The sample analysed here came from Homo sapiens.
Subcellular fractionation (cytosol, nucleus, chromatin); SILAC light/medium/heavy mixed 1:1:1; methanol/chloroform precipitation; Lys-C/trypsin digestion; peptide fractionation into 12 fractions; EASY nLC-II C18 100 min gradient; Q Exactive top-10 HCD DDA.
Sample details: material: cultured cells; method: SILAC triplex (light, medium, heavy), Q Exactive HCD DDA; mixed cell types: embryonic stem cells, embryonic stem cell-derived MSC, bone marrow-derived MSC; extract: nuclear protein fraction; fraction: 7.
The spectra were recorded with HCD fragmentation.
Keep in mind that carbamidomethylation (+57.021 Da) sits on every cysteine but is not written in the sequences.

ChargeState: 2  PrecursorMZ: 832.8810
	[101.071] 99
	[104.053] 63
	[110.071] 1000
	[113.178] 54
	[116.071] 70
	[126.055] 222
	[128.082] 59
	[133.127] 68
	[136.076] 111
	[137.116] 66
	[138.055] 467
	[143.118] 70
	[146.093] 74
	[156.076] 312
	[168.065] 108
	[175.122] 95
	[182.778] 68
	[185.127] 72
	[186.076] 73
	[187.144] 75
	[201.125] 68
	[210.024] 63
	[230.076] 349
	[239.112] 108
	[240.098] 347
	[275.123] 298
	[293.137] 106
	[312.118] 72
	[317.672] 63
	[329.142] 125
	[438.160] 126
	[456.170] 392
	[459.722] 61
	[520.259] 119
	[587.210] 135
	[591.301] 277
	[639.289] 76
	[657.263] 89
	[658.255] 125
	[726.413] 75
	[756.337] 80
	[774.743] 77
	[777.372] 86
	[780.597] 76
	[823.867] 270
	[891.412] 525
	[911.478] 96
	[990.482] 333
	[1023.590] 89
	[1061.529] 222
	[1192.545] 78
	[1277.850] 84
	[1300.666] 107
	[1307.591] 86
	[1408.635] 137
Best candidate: QQTDMAVNWAGGLHH
Assignment confidence: 0.99
Next best: n/a
Mods: none; Elemental formula: C71H105N23O22S; Explained intensity: 61%; Bonds covered: 11 of 14; Species: Homo sapiens; Precursor neutral mass: 1663.747 Da
Explained peaks:
m/z 101.071: a1
m/z 104.053: imm M
m/z 110.071: imm H
m/z 156.076: y1
m/z 239.112: b2-H2O
m/z 240.098: b2-NH3
m/z 275.123: y2-H2O
m/z 293.137: y2
m/z 456.170: b4-NH3
m/z 520.259: y5
m/z 587.210: b5-NH3
m/z 591.301: y6
m/z 657.263: b6-H2O
m/z 658.255: b6-NH3
m/z 756.337: b7-H2O
m/z 777.372: y7
m/z 823.867: parent-H2O 2+
m/z 891.412: y8
m/z 990.482: y9
m/z 1061.529: y10
m/z 1192.545: y11
m/z 1307.591: y12
m/z 1408.635: y13